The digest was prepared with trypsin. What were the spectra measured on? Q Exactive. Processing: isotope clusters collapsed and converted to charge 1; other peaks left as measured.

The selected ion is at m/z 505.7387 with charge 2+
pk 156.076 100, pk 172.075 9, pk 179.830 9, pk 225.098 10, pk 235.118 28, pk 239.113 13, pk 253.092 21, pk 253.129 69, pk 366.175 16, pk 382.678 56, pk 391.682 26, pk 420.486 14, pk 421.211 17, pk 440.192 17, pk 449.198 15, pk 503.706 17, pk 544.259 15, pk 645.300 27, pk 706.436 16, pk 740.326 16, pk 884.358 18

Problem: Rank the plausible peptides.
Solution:
  IDHTGFSPH: very high, 99%

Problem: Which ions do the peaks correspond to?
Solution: 156.076 -> y1+, 253.129 -> y2+, 544.259 -> y5+, 645.300 -> y6+, 391.682 -> y7++, 449.198 -> y8++, 366.175 -> b3+, 235.118 -> y2-H2O+, 382.678 -> y7-H2O++, 440.192 -> y8-H2O++, 740.326 -> b7-H2O+, 225.098 -> DH-CO internal, 239.113 -> HT internal, 253.092 -> DH internal

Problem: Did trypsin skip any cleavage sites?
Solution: It has none.

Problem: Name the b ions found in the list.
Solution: b3.

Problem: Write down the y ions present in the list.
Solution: y1, y2, y5, y6, y7 and y8.